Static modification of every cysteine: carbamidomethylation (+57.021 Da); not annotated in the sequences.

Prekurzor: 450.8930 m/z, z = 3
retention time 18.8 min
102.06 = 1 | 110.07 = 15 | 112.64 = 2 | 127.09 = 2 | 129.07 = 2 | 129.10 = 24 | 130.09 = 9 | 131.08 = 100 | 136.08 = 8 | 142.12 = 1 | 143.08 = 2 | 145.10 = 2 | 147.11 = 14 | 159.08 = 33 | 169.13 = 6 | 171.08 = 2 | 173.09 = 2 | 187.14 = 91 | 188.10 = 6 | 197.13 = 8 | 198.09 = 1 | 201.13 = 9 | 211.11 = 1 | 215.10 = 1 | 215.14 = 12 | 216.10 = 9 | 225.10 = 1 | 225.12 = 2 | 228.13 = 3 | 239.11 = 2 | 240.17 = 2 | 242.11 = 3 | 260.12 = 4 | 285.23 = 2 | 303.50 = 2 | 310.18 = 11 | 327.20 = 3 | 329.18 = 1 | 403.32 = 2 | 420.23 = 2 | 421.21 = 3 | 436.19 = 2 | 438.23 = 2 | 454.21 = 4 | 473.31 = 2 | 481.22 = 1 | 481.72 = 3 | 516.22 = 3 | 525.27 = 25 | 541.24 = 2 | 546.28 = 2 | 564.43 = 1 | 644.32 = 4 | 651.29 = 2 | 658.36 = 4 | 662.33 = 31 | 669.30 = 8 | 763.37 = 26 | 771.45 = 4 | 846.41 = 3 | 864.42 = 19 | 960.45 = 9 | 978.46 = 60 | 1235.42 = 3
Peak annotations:
  147.11 y(1)
  310.18 y(2)
  438.23 y(3)
  525.27 y(4)
  662.33 y(5)
  763.37 y(6)
  864.42 y(7)
  978.46 y(8)
  546.28 y(9)++
  159.08 b(2)
  260.12 b(3)
  129.10 y(1)-H2O
  130.09 y(1)-NH3
  420.23 y(3)-H2O
  421.21 y(3)-NH3
  211.11 y(3)-NH3++
  644.32 y(5)-H2O
  846.41 y(7)-H2O
  960.45 y(8)-H2O
  481.22 y(8)-NH3++
  242.11 b(3)-H2O
  131.08 a(2)
  145.10 internal AT-CO
  173.09 internal AT
  187.14 internal TI-CO
  188.10 internal NT-CO
  197.13 internal TI-H2O
  198.09 internal NT-H2O
  215.14 internal TI
  216.10 internal NT
  225.10 internal HS
  228.13 internal IN
  239.11 internal TH
  329.18 internal TIN
  454.21 internal NTTH
  516.22 internal HSQY
  110.07 immonium H
  136.08 immonium Y
Best match: SATINTTHSQYK
Estimated confidence: 0.99
Modifications: none | Precursor error: -0.3 ppm | Intensity explained: 89% | Backbone bonds with an ion: 10 of 11 | Protein: B41 domain-containing protein (A0A3Q0KHF0) | Position in protein: 191-202 | Protein's organism: Schistosoma mansoni | Precursor neutral mass: 1349.657 Da | Stretches of unproven order: S1-A2

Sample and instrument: Sample organism: Schistosoma mansoni. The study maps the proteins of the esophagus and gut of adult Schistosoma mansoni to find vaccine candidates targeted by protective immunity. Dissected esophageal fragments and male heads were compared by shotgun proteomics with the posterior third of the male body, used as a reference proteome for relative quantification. Sample conditions: material: esophageal fragment; time: adult, 45 days after mouse infection. Digestion protease: trypsin.